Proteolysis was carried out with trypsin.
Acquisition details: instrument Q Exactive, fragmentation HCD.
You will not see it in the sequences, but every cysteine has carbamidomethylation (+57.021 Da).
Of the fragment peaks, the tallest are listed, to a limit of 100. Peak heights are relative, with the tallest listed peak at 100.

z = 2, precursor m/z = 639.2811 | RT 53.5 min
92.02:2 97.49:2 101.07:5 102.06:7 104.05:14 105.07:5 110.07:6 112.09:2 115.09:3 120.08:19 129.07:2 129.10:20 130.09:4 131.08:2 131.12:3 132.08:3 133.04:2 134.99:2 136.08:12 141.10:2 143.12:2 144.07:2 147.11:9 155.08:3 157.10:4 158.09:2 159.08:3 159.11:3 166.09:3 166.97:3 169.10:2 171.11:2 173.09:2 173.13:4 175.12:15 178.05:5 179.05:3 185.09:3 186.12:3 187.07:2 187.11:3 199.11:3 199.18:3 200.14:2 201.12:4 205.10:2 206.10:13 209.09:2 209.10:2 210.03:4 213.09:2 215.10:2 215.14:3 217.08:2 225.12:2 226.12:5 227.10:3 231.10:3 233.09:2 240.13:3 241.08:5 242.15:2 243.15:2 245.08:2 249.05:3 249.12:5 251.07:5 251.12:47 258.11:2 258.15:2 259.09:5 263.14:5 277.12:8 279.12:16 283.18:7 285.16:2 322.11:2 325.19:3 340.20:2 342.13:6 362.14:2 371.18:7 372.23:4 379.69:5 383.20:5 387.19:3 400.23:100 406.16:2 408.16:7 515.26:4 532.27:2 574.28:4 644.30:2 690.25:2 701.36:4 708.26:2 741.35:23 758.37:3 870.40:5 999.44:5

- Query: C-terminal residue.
  Arginine, i.e. R.

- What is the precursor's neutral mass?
  1276.548 Da, which is the difference m/z − 1.00728 multiplied by 2.

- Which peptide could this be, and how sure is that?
  MFEEPEDPGAR (prob. 99%)

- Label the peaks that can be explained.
  y1 (175.12) | y4 (400.23) | y5 (515.26) | y6 (644.30) | y7 (741.35) | y7(2+) (371.18) | y8 (870.40) | y9 (999.44) | b2 (279.12) | b3 (408.16) | y1-NH3 (158.09) | y4-NH3 (383.20) | a2 (251.12) | int GA-CO (101.07) | int GA (129.07) | int PG (155.08) | int DP-CO (185.09) | int EP-CO (199.11) | int EP-H2O (209.09) | int DP (213.09) | int ED-CO (217.08) | int PGA (226.12) | int EP (227.10) | int EE-CO (231.10) | int EE-H2O (241.08) | int ED (245.08) | int FE-CO (249.12) | int EE (259.09) | int FE (277.12) | int PED (342.13) | int FEE (406.16) | Imm-E (102.06) | Imm-M (104.05) | Imm-R-NH3 (112.09) | Imm-F (120.08)

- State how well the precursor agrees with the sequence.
  Calculated m/z 639.2770 implies an error of +6.4 ppm.

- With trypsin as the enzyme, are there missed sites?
  No missed sites.

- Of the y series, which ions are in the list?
  y1, y4, y5, y6, y7, y8 and y9.